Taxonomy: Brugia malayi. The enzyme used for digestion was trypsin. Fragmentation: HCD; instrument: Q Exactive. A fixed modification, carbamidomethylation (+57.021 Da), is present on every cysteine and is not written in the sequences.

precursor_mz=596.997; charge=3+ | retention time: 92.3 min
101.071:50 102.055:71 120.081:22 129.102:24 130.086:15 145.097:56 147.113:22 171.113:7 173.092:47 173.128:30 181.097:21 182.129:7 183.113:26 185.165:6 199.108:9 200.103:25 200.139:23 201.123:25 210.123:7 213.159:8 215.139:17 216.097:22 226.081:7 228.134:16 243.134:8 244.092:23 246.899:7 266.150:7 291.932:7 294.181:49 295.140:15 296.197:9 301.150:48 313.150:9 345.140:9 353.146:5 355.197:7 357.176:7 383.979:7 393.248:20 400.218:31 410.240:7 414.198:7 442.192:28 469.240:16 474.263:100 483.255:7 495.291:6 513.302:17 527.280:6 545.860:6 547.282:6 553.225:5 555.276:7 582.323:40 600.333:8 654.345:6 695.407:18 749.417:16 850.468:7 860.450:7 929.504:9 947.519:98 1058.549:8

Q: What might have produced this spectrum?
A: TAQVLSIEPTNELVFK
Confidence: very strong
Competing matches: none close

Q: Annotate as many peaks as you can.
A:
  101.07 imm. Q
  102.06 imm. E
  120.08 imm. F
  129.10 y1-H2O
  130.09 y1-NH3
  145.10 a2
  147.11 y1
  171.11 PT-CO internal
  173.09 b2
  173.13 LS-CO internal
  181.10 PT-H2O internal
  183.11 LS-H2O internal
  185.17 VL-CO internal
  199.11 PT internal
  200.10 AQ internal
  200.14 QV-CO internal
  201.12 LS internal
  213.16 VL internal
  215.14 IE-CO internal
  216.10 TN internal
  226.08 NE-H2O internal
  228.13 QV internal
  243.13 IE internal
  244.09 NE internal
  294.18 y2
  295.14 PTN-H2O internal
  301.15 b3
  313.15 PTN internal
  345.14 TNE internal
  357.18 NEL internal
  393.25 y3
  400.22 b4
  442.19 EPTN internal
  474.26 y8++
  495.29 b5-H2O
  513.30 b5
  555.28 PTNEL internal
  582.32 b6-H2O
  600.33 b6
  654.35 PTNELV internal
  695.41 b7-H2O
  749.42 y6
  850.47 y7
  929.50 y8-H2O
  947.52 y8
  1058.55 y9-H2O

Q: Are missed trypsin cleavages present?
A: Missed cleavages: none.

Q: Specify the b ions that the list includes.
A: b2, b3, b4, b5 and b6.

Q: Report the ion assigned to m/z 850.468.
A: m/z 850.468 is assigned as y7, that is, the last 7 residues (TNELVFK), charge 1+.

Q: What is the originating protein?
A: Major sperm protein (Bm3796, A0A4E9FNH6), residues 4 to 19.